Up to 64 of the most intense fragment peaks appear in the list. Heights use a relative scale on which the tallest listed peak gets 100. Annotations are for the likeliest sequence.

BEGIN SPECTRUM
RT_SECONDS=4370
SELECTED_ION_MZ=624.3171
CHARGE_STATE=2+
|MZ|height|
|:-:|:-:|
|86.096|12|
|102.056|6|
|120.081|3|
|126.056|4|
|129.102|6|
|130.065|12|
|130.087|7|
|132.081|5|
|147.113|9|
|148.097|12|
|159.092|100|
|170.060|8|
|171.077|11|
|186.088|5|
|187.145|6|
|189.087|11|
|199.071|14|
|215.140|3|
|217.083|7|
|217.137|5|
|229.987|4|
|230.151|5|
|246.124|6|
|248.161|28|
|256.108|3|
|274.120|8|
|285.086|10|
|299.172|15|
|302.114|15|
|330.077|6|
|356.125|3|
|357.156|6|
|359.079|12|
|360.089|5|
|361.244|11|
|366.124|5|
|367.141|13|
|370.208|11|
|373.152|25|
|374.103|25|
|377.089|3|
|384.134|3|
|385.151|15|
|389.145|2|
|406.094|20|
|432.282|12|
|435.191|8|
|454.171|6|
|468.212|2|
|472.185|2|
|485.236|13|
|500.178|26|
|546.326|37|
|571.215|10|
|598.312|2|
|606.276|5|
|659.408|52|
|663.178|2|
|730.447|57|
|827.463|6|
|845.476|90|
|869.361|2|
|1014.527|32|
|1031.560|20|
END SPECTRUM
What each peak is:
147.113	y1+
248.161	y2+
361.244	y3+
432.282	y4+
546.326	y5+
659.408	y6+
730.447	y7+
845.476	y8+
1031.560	y9+
217.083	b2+
129.102	y1-H2O+
130.087	y1-NH3+
230.151	y2-H2O+
827.463	y8-H2O+
1014.527	y9-NH3+
199.071	b2-H2O+
385.151	b3-H2O+
500.178	b4-H2O+
571.215	b5-H2O+
102.056	a1+
189.087	a2+
186.088	internal NA
187.145	internal IT-CO
215.140	internal IT
246.124	internal SW-CO
256.108	internal SW-H2O
274.120	internal SW
299.172	internal ALN
302.114	internal WD
370.208	internal ALNA
373.152	internal WDA
389.145	internal SWD
86.096	Imm-L/I
159.092	Imm-W
Putative IDs:
* ESWDALNAITK - firm
Mods: none | Monoisotopic mass: 1246.6194 Da | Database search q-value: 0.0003 | Organism: Homo sapiens | Observed mass: 1246.620 Da | Order not fixed by the main ion series: E1-S2

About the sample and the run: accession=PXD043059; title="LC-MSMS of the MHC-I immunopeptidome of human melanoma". The sample analysed here came from Homo sapiens. Sample conditions: extract: MHC class I immunoprecipitated peptides. No enzymatic digestion preceded the measurement of these peptides. The mass spectrometer used for acquisition was orbitrap.